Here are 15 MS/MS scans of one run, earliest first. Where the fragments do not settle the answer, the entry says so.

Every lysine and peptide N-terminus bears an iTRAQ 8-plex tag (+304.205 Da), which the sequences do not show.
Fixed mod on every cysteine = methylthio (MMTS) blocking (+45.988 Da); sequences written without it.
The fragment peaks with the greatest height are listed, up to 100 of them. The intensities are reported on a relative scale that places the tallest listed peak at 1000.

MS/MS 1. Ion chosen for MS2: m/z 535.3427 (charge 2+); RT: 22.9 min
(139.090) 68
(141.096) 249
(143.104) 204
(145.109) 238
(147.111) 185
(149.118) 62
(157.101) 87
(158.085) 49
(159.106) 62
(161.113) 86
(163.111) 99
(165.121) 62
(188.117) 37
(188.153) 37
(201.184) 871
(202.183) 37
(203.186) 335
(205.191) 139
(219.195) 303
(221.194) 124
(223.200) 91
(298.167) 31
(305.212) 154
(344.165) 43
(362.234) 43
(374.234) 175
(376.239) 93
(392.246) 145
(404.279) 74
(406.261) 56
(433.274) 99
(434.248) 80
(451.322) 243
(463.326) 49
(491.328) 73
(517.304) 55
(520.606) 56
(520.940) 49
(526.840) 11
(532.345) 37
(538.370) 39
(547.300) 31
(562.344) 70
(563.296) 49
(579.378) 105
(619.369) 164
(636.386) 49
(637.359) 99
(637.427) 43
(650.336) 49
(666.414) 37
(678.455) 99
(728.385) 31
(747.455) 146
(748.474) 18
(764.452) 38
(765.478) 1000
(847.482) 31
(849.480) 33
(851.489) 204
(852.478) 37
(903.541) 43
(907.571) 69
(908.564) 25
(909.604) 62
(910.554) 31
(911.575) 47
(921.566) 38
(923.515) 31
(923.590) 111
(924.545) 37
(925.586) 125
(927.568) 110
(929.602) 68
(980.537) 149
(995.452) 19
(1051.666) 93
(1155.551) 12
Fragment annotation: no ion series assigned
Suggested sequence: no peptide assigned
Neutral mass: 1068.671 Da

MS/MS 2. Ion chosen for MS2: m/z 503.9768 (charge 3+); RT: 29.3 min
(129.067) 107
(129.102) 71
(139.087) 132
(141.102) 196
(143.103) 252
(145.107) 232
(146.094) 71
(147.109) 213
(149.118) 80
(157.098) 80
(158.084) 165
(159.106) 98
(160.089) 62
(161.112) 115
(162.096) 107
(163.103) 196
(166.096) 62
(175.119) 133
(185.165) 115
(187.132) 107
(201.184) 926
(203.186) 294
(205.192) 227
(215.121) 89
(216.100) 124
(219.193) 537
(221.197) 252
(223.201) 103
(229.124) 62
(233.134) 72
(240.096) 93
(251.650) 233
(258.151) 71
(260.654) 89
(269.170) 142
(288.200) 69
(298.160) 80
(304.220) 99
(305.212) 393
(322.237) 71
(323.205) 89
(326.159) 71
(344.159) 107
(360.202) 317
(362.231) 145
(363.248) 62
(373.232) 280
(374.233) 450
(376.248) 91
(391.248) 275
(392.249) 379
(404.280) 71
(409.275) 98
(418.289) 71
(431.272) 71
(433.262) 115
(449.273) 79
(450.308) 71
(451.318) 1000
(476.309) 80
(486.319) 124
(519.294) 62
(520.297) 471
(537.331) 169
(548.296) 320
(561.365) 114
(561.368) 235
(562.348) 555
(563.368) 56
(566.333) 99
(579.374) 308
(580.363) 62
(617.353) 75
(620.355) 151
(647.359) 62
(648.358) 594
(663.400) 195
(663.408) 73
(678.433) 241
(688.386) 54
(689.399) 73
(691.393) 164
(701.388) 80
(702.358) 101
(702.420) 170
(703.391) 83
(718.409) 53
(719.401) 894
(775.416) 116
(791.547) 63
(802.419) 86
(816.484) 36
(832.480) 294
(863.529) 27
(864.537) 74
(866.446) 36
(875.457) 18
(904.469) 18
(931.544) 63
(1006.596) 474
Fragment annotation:
- 451.318: y1 +K
- 579.374: y2 +Q
- 678.433: y3 +V
- 392.249: b1 +S
- 520.297: b2 +Q
- 648.358: b3 +Q
- 719.401: b4 +A
- 832.480: b5 +L
- 931.544: b6 +V
- 561.365: y2-H2O
- 562.348: y2-NH3
- 701.388: b4-H2O
- 620.355: a3
- 305.212: whole tag
Suggested sequence: SQQALVQK
Probability correct: 99%
From protein: ATP synthase peripheral stalk subunit b, mitochondrial (ATP5PB, P24539); Neutral mass: 1508.909 Da; Order taken from the database: none

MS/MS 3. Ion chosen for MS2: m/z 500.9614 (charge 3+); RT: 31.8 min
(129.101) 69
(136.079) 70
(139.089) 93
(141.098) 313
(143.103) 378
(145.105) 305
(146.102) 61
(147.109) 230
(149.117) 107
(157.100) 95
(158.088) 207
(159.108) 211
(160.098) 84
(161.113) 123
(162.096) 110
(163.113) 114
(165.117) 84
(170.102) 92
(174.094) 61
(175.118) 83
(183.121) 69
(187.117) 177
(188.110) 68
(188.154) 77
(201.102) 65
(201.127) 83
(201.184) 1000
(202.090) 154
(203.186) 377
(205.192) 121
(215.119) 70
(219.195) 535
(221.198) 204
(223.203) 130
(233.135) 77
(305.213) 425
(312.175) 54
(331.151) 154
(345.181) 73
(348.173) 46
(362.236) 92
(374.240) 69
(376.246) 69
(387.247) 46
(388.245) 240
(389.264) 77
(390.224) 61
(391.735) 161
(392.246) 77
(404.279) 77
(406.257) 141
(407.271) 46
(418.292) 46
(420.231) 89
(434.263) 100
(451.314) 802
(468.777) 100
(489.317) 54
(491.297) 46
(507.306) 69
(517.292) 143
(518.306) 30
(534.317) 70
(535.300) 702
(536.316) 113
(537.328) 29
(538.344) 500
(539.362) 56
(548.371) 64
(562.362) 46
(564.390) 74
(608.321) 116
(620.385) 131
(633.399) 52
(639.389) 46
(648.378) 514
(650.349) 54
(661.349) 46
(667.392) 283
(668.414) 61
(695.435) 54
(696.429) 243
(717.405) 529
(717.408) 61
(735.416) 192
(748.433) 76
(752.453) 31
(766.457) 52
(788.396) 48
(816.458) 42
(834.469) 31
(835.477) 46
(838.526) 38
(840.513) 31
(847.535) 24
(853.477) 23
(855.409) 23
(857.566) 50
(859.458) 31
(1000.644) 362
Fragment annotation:
- 451.314: y1 +K
- 538.344: y2 +S
- 667.392: y3 +E
- 766.457: y4 +V
- 853.477: y5 +S
- 406.257: b1 +T
- 535.300: b2 +E
- 648.378: b3 +I
- 735.416: b4 +S
- 834.469: b5 +V
- 650.349: y3-NH3
- 748.433: y4-H2O
- 835.477: y5-H2O
- 517.292: b2-H2O
- 717.408: b4-H2O
- 816.458: b5-H2O
- 507.306: a2
- 620.385: a3
- 305.213: whole tag
Suggested sequence: TEISVESK
Probability correct: 99%
From protein: Twinfilin-2 (TWF2, Q6IBS0); Neutral mass: 1499.862 Da; Order taken from the database: none

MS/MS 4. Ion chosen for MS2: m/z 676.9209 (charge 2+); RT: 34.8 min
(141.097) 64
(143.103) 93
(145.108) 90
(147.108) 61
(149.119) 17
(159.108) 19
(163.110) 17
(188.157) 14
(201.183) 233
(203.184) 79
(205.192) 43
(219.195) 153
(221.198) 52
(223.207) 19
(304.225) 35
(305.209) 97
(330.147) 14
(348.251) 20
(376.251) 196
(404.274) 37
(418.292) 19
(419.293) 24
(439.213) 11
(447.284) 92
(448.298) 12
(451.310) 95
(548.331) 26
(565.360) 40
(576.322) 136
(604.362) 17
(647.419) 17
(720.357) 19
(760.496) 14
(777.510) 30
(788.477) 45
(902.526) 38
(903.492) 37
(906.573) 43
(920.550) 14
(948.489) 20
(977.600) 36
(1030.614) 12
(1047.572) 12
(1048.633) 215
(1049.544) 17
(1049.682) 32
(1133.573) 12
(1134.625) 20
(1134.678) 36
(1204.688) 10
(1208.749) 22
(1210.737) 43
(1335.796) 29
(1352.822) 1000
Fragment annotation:
- 451.310: y1 +K
- 565.360: y2 +N
- 777.510: y4 +VL
- 906.573: y5 +E
- 977.600: y6 +A
- 376.251: b1 +A
- 447.284: b2 +A
- 576.322: b3 +E
- 788.477: b5 +VL
- 902.526: b6 +N
- 760.496: y4-NH3
- 348.251: a1
- 419.293: a2
- 548.331: a3
- 1352.822: prec
- 305.209: whole tag
Suggested sequence: AAEVLNK
Probability correct: 95%
From protein: Heterogeneous nuclear ribonucleoprotein M (HNRNPM, P52272); Neutral mass: 1351.827 Da; Order taken from the database: V4-L5

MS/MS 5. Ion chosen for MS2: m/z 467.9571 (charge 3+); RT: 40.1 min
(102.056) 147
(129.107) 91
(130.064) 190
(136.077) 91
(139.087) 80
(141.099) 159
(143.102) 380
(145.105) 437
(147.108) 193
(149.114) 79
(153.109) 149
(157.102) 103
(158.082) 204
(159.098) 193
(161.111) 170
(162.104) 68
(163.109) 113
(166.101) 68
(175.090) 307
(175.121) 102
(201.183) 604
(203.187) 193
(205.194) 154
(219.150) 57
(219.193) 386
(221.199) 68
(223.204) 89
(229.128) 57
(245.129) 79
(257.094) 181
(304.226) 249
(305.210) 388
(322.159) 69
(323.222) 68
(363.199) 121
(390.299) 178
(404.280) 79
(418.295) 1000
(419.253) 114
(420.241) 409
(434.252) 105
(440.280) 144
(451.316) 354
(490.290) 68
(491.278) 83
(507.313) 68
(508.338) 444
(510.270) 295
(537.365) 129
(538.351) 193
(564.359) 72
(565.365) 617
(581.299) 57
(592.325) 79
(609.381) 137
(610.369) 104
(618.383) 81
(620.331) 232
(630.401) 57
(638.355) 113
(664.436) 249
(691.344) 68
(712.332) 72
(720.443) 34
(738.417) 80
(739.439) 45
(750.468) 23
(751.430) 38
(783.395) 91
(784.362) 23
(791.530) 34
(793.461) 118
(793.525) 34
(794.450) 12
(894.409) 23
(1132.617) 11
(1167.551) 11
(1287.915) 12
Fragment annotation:
- 451.316: y1 +K
- 508.338: y2 +G
- 609.381: y3 +T
- 738.417: y4 +E
- 419.253: y5²⁺ +V
- 418.295: b1 +L
- 565.365: b2 +F
- 664.436: b3 +V
- 793.461: b4 +E
- 390.299: a1
- 537.365: a2
- 305.210: whole tag
Suggested sequence: LFVETGK
Probability correct: 99%
From protein: Small ribosomal subunit protein mS23 (MRPS23, Q9Y3D9); Neutral mass: 1400.849 Da; Order taken from the database: none

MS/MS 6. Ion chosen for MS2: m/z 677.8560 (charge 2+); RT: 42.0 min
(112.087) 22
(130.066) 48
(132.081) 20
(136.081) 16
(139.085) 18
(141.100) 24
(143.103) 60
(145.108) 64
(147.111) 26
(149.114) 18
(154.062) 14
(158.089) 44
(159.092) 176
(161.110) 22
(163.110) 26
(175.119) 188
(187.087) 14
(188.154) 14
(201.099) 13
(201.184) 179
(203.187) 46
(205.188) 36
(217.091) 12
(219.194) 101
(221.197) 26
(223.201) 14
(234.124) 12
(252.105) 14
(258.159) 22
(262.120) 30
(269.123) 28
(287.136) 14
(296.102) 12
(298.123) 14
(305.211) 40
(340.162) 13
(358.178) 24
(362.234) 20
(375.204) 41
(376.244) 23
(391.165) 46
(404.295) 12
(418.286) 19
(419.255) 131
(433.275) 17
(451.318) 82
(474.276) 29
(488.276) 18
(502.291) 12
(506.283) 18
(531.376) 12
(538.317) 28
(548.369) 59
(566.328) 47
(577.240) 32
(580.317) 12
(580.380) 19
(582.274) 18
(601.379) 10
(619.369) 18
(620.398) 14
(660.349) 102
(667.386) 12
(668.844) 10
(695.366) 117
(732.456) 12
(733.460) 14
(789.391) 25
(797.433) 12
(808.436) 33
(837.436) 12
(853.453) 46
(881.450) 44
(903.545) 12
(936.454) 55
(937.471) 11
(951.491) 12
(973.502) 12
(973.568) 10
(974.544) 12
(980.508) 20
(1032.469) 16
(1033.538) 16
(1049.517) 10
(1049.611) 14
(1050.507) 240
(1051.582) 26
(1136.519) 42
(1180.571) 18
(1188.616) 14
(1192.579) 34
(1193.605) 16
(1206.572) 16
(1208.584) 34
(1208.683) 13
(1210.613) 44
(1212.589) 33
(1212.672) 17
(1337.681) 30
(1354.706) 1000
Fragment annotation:
- 175.119: y1 +R
- 375.204: y3 +AE
- 474.276: y4 +V
- 660.349: y5 +W
- 789.391: y6 +E
- 936.454: y7 +F
- 419.255: b1 +N
- 566.328: b2 +F
- 695.366: b3 +E
- 881.450: b4 +W
- 980.508: b5 +V
- 1180.571: b7 +AE
- 158.089: y1-NH3
- 287.136: y2-NH3
- 358.178: y3-NH3
- 1033.538: b6-H2O
- 853.453: a4
- 668.844: prec-H2O²⁺
- 1354.706: prec
- 112.087: imm R-NH3
- 159.092: imm W
- 305.211: whole tag
Suggested sequence: NFEWVAER
Probability correct: 99%
From protein: Bifunctional phosphoribosylaminoimidazole carboxylase/phosphoribosylaminoimidazole succinocarboxamide synthetase (PAICS, P22234); Neutral mass: 1353.697 Da; Order taken from the database: A6-E7

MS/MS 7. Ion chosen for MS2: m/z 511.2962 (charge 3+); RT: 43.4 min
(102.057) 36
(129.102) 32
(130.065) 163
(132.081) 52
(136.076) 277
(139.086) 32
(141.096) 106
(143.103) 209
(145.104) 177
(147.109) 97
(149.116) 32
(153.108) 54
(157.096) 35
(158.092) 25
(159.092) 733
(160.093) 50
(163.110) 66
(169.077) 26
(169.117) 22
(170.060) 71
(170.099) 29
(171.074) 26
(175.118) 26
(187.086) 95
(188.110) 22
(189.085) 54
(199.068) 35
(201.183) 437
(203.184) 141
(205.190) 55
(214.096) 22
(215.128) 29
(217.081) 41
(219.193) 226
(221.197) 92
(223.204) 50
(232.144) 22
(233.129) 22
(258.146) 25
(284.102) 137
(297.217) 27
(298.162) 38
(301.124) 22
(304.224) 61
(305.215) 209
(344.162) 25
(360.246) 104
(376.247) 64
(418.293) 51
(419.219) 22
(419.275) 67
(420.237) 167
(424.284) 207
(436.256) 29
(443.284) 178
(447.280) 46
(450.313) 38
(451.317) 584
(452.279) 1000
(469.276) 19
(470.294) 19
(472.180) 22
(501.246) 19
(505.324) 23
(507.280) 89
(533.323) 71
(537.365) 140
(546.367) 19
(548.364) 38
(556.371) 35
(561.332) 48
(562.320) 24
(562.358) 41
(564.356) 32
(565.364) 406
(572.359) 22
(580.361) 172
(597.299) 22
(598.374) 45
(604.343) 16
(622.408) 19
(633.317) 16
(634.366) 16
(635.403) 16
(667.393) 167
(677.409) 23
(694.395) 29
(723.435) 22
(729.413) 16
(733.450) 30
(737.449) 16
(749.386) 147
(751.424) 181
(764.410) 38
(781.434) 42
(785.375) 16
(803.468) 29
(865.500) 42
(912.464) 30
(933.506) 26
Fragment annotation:
- 451.317: y1 +K
- 580.361: y2 +E
- 667.393: y3 +S
- 781.434: y4 +N
- 452.279: b1 +F
- 565.364: b2 +I
- 764.410: y4-NH3
- 424.284: a1
- 537.365: a2
- 501.246: int. IWNS
- 159.092: imm W
- 305.215: whole tag
- 160.093: imm W M+1
Suggested sequence: FIWNSEK
Probability correct: 99%
From protein: Sodium/potassium-transporting ATPase subunit beta-1 (ATP1B1, P05026); Neutral mass: 1530.867 Da; Order taken from the database: none

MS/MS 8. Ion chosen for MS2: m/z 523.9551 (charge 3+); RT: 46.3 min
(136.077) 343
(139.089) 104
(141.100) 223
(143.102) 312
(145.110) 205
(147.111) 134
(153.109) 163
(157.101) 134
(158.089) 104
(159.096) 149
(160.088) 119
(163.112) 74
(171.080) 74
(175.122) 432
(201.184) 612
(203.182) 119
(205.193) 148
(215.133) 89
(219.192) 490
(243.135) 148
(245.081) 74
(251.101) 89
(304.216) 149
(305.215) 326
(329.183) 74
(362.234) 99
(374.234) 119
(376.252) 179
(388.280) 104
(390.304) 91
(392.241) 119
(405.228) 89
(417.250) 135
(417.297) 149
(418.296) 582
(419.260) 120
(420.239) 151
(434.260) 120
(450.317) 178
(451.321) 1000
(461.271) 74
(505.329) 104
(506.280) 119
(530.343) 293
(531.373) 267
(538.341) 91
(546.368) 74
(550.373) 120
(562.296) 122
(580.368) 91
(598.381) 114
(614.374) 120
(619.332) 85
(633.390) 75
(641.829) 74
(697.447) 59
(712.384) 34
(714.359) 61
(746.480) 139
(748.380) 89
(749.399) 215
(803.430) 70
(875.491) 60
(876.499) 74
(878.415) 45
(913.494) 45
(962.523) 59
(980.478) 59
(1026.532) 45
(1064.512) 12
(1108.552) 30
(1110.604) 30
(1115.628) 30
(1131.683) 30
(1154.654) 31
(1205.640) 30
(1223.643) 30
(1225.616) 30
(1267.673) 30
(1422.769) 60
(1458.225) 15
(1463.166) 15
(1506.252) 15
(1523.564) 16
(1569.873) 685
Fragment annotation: no ion series assigned
Suggested sequence: no peptide assigned
Neutral mass: 1568.843 Da

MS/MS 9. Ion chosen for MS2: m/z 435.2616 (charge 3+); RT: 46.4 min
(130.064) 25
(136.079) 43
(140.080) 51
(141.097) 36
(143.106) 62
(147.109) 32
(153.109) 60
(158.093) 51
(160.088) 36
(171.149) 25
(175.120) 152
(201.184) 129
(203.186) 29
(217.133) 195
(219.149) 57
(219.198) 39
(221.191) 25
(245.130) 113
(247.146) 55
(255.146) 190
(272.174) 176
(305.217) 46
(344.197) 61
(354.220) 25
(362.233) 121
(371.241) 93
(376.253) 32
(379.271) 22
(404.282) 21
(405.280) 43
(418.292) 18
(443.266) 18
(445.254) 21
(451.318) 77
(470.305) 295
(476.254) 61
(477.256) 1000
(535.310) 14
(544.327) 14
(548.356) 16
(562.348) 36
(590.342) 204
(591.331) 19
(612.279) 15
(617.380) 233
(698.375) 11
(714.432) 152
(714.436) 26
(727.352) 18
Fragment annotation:
- 175.120: y1 +R
- 272.174: y2 +P
- 371.241: y3 +V
- 470.305: y4 +V
- 617.380: y5 +F
- 714.432: y6 +P
- 362.233: b1 +G
- 477.256: b2 +D
- 590.342: b3 +L
- 158.093: y1-NH3
- 255.146: y2-NH3
- 354.220: y3-NH3
- 562.348: a3
- 217.133: int. PF-CO
- 219.149: int. FV-CO
- 245.130: int. PF
- 247.146: int. FV
- 344.197: int. PFV
- 443.266: int. PFVV
Suggested sequence: GDLPFVVPR
Probability correct: 99%
From protein: Myosin-9 (MYH9, P35579); Neutral mass: 1302.763 Da; Order taken from the database: none

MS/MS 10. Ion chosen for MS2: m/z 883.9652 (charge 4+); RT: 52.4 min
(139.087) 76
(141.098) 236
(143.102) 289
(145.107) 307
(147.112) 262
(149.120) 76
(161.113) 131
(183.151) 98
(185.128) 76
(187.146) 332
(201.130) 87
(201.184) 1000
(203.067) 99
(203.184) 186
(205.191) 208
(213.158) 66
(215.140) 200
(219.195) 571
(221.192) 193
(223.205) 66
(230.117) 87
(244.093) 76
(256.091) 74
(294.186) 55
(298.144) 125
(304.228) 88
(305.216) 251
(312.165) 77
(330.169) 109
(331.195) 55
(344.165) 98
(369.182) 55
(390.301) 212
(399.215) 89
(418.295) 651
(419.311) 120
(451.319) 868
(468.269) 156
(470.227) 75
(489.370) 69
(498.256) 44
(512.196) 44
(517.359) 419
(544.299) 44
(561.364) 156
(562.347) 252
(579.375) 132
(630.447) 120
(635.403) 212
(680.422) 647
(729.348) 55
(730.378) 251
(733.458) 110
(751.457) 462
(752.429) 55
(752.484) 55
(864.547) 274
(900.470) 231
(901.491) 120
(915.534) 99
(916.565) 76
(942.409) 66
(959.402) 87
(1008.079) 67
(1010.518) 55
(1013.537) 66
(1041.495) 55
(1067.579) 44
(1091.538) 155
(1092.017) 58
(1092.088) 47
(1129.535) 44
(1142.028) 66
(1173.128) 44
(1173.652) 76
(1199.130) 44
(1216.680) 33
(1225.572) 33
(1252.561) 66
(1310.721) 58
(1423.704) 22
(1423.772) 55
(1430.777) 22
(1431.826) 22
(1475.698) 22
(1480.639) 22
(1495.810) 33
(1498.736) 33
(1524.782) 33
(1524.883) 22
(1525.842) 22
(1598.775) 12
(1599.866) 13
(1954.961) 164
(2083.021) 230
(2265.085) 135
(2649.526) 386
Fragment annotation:
- 451.319: y1 +K
- 579.375: y2 +Q
- 680.422: y3 +T
- 751.457: y4 +A
- 864.547: y5 +L
- 468.269: b1 +Y
- 730.378: b3 +FD
- 900.470: b5 +LG
- 1495.810: b10
- 1954.961: b14
- 2083.021: b15 +Q
- 1091.538: b16²⁺ +V
- 561.364: y2-H2O
- 562.347: y2-NH3
- 733.458: y4-H2O
- 1010.518: y16-H2O²⁺
- 1524.782: y25-NH3²⁺
- 2265.085: b17-H2O
Suggested sequence: YFDLGLPNRDQTDDQVTIDSALATQK
Probability correct: 90%
From protein: Isocitrate dehydrogenase [NADP], mitochondrial (IDH2, P48735); Neutral mass: 3531.832 Da; Order taken from the database: F2-D3, L4-G5, L6-D10, Q11-D14, T17-A21

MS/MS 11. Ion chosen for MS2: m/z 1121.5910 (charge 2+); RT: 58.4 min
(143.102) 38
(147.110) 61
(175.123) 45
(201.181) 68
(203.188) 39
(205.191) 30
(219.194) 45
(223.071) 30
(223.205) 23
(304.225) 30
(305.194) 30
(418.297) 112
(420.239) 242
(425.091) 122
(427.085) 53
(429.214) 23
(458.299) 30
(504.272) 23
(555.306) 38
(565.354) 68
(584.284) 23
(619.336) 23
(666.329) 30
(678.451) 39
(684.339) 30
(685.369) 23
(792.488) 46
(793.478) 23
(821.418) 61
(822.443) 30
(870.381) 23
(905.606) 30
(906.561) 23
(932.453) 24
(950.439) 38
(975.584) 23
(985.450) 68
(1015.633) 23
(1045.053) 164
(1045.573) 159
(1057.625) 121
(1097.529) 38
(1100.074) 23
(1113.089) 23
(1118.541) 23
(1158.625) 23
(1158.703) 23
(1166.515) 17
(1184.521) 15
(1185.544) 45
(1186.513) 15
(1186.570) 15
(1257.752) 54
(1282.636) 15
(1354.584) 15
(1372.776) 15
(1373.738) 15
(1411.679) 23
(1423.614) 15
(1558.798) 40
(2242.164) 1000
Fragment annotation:
- 175.123: y1 +R
- 1057.625: y9
- 1257.752: y11 +VT
- 1372.776: y12 +D
- 1558.798: y14 +GE
- 420.239: b1 +D
- 684.339: b3 +YT
- 985.450: b6 +GED
- 1185.544: b8 +VT
- 1282.636: b9 +P
- 821.418: y15-H2O²⁺
- 666.329: b3-H2O
- 555.306: a2
- 1113.089: prec-NH3²⁺
Suggested sequence: DYTGEDVTPQNFLAVLR
Probability correct: 90%
From protein: Legumain (LGMN, Q99538); Neutral mass: 2241.167 Da; Order taken from the database: Y2-T3, G4-E5, V7-T8, Q10-L16

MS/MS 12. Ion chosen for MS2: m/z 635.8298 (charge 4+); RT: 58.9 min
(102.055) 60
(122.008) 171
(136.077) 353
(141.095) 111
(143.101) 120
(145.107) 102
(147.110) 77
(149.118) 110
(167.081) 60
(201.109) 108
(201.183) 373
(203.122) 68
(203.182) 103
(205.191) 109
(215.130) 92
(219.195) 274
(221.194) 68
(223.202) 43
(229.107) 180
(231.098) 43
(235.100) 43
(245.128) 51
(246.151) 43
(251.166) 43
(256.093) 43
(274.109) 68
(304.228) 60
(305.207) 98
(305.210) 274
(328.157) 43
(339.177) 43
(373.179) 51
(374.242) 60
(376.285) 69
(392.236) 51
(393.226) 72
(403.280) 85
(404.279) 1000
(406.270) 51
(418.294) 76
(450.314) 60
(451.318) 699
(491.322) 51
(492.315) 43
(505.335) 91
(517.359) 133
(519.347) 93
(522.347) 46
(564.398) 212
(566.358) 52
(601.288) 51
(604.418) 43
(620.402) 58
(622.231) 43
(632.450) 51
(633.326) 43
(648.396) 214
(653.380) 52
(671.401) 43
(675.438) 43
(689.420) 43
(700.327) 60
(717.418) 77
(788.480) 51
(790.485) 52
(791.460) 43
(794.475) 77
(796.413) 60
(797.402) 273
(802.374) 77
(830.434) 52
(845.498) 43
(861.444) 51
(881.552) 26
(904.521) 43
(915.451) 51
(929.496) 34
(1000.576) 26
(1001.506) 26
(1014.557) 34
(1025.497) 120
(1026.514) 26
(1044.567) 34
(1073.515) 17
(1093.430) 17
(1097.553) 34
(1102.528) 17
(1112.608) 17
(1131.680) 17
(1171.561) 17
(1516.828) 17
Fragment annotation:
- 451.318: y1 +K
- 564.398: y2 +I
- 404.279: b1 +V
- 648.396: b3 +PF
- 797.402: b4 +C
- 1025.497: b6 +PM
- 675.438: y3-H2O
- 376.285: a1
- 620.402: a3
- 102.055: imm E
- 136.077: imm Y
- 305.210: whole tag
Suggested sequence: VPFCPMVGSEVYSTEIK
Probability correct: 90%
From protein: RuvB-like 1 (RUVBL1, Q9Y265); Neutral mass: 2539.290 Da; Order taken from the database: P2-F3, P5-M6, V7-E15

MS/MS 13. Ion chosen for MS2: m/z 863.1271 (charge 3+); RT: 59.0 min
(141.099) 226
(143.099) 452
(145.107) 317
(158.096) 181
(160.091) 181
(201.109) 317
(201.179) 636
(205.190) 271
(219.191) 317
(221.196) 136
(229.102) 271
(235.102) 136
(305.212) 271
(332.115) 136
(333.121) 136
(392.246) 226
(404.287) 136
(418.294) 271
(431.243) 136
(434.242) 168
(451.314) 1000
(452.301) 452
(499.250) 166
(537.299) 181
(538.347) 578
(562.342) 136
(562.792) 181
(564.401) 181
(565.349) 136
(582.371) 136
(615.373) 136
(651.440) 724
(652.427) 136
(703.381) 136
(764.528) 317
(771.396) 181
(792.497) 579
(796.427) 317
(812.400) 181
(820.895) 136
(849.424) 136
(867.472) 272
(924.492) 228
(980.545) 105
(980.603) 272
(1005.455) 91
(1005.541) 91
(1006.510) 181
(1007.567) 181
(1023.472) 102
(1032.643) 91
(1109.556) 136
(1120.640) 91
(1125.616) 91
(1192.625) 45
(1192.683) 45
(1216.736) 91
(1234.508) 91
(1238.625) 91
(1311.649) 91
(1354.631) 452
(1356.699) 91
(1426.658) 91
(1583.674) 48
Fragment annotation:
- 451.314: y1 +K
- 564.401: y2 +L
- 792.497: y4 +PM
- 1007.567: y6 +SQ
- 392.246: b1 +S
- 1354.631: b9
- 1216.736: y8-NH3
- 537.299: b2-H2O
- 771.396: b4-H2O
- 305.212: whole tag
Suggested sequence: SYFSSFTDDIISQPMLK
Probability correct: 90%
From protein: Mitochondrial import receptor subunit TOM70 (TOMM70, O94826); Neutral mass: 2586.359 Da; Order taken from the database: Y2-D9, S12-Q13, P14-M15

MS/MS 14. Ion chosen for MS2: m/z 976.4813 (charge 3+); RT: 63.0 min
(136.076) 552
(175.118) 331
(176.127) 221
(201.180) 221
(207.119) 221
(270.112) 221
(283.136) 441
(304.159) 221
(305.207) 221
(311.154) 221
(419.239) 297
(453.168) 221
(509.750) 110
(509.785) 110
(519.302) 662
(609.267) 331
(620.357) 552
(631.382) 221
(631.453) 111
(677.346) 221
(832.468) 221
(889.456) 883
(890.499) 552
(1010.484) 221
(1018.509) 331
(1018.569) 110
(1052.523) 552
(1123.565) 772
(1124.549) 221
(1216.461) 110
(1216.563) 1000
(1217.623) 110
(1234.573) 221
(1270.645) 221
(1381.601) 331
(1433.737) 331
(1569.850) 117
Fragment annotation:
- 175.118: y1 +R
- 304.159: y2 +E
- 631.382: y5 +LLT
- 832.468: y7 +SN
- 1052.523: y9 +YG
- 1123.565: y10 +A
- 1270.645: y11 +F
- 519.302: b2 +DV
- 620.357: b3 +T
- 889.456: b6 +GPD
- 1018.509: b7 +E
- 1234.573: b9 +ES
- 1216.563: b9-H2O
- 136.076: imm Y
Suggested sequence: DVTGPDEESFLYFAYGSNLLTER
Probability correct: 99%
From protein: Gamma-glutamylcyclotransferase (GGCT, O75223); Neutral mass: 2926.422 Da; Order taken from the database: D1-V2, G4-D6, E8-S9, F10-Y12, Y15-G16, S17-N18, L19-T21

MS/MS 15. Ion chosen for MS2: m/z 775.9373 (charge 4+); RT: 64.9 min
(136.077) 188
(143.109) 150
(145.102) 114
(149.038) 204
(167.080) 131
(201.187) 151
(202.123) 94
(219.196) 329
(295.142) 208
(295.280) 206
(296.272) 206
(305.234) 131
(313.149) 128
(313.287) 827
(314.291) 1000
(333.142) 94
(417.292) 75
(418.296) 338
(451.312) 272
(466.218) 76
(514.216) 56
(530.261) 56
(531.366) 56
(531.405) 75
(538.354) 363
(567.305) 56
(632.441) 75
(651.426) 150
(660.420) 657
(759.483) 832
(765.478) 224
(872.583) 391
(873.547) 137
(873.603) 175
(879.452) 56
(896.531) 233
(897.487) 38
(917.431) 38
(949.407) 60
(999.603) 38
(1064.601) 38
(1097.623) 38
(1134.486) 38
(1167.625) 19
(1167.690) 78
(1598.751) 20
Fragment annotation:
- 451.312: y1 +K
- 538.354: y2 +S
- 651.426: y3 +L
- 765.478: y4 +N
- 896.531: y5 +M
- 1167.690: y8 +ATV
- 418.296: b1 +L
- 660.420: b3 +LE
- 759.483: b4 +V
- 872.583: b5 +I
- 632.441: a3
- 295.142: int. PSQ-H2O
- 313.149: int. PSQ
- 136.077: imm Y
Suggested sequence: LLEVIPSQYSSPTTIATVMNLSK
Probability correct: 90%
From protein: Peroxisomal bifunctional enzyme (EHHADH, Q08426); Neutral mass: 3099.720 Da; Order taken from the database: L2-E3, P6-I15, A16-V18

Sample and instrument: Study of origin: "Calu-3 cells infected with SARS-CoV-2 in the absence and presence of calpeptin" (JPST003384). This sample is of Homo sapiens origin. The sample: strain: Calu-3; material: cells. Proteolysis: trypsin. Spectra were acquired on TripleTOF 5600.